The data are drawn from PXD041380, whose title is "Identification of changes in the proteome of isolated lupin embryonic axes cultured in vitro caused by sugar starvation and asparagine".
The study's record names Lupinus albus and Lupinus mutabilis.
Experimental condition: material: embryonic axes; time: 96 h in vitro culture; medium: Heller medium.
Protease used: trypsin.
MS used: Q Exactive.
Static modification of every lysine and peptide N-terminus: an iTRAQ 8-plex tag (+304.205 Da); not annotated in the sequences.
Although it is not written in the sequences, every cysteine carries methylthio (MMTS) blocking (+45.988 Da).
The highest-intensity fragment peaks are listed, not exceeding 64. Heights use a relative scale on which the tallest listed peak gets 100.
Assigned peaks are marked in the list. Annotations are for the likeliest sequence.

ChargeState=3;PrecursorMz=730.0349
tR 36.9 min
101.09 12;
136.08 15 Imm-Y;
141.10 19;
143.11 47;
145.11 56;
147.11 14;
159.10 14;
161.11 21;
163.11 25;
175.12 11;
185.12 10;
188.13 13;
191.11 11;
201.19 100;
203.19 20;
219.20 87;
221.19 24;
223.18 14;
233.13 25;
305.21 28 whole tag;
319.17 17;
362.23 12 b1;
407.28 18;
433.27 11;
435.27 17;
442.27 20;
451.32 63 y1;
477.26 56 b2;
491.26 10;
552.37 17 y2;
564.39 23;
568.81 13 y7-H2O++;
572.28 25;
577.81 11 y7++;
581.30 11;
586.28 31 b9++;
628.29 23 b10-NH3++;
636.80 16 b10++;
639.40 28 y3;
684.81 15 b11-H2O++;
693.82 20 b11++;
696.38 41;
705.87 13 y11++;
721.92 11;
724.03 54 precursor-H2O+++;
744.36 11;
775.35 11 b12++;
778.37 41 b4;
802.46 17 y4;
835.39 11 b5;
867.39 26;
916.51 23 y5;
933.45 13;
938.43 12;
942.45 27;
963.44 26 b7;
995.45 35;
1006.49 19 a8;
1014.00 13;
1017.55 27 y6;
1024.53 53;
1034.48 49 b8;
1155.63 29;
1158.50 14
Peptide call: GDWN[+0.9840]GAGAHTNYSTK
Match probability: 98%
Not ruled out: n/a
Modifications: deamidation on N4; Elemental formula: C81[13C]14H142N26[15N]2O31; Calculated mass: 2187.0806 Da; Error: +1.0 ppm; Backbone bonds with an ion: 12 of 14; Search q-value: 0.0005; Order not fixed by the main ion series: W3-N4, A6-G7